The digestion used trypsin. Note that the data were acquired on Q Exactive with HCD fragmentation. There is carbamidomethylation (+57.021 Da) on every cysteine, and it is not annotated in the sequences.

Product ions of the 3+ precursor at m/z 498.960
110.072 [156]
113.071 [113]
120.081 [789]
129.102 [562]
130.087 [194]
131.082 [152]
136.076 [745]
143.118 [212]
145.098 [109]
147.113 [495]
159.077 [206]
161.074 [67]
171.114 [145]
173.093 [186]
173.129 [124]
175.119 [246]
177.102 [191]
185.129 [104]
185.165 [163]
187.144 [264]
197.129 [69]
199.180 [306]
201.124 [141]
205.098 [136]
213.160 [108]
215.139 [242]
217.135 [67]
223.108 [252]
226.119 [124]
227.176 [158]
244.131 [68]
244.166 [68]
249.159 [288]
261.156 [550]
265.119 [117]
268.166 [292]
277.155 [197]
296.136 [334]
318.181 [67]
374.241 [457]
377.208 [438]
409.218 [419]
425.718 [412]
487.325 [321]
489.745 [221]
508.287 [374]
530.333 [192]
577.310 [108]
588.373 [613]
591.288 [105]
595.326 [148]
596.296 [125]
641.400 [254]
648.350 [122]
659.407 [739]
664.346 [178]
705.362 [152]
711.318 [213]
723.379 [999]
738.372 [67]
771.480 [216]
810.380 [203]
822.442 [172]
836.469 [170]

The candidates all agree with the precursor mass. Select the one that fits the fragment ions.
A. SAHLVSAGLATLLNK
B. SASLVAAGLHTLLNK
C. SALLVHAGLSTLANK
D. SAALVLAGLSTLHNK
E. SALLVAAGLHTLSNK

Best fit: A
Match counts for b and y ions: 15 for A, 8 for B, 4 for C, 4 for D and 4 for E.

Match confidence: high, 99%
Assignments: 723.379 b8, 659.407 y6, 588.373 y5, 129.102 y1-H2O, 261.156 y2, 147.113 y1, 374.241 y3, 409.218 b4, 508.287 b5, 296.136 b3, 487.325 y4, 199.180 int(LL-CO), 187.144 int(TL-CO), 641.400 y6-H2O, 215.139 int(TL), 143.118 int(GL-CO), 159.077 b2, 130.087 y1-NH3, 173.093 int(AT), 836.469 b9, 185.165 int(LV-CO), 227.176 int(LL), 110.072 Imm-H, 705.362 b8-H2O, 131.082 y2^2+, 595.326 b6, 171.114 int(GL), 648.350 b7-H2O, 145.098 int(AT-CO), 577.310 b6-H2O, 213.160 int(LV), 185.129 int(LA), 197.129 int(TL-H2O), 244.131 y2-NH3, 244.166 y4^2+